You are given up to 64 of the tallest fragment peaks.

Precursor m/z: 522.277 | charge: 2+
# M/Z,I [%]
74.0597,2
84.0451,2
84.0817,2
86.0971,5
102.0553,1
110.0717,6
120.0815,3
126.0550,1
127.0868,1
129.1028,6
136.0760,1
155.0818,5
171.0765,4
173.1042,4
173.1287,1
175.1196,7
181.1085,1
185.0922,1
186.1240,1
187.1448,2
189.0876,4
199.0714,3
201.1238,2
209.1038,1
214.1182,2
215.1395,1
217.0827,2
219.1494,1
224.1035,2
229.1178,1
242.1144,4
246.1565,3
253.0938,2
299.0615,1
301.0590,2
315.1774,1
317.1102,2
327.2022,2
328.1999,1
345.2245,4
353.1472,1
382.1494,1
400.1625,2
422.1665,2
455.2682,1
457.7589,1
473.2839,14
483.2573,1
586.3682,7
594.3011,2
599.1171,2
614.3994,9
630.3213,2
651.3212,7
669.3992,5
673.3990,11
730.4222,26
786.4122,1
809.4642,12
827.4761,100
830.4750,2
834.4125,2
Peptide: ESPGSIQVAR
Chance of being right: 99%
Competing matches: -
Modifications: none
Formula: C43H74N14O16
Bond coverage: 9 of 9
Taxon: Homo sapiens
Neutral mass: 1042.539 Da
Peak identities: imm. E-H2O = 84.05, imm. L/I = 86.10, a1 = 102.06, internal-PG-CO = 127.09, internal-PG = 155.08, internal-SI-CO = 173.13, y1 = 175.12, internal-SP = 185.09, a2 = 189.09, b2-H2O = 199.07, internal-SI = 201.12, b2 = 217.08, internal-SPG-H2O = 224.10, internal-SPG = 242.11, y2 = 246.16, y3-NH3 = 328.20, y3 = 345.22, b4-H2O = 353.15, y9^2+ = 457.76, y4 = 473.28, internal-PGSIQ = 483.26, y5 = 586.37, y6 = 673.40, y7 = 730.42, y8-H2O = 809.46, y8 = 827.48

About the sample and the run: organism=Homo sapiens. Recorded for this sample: extract: MHC class I immunoprecipitated peptides. Keep in mind that nobody digested this sample with a protease before measuring it. Instrument for these spectra: orbitrap.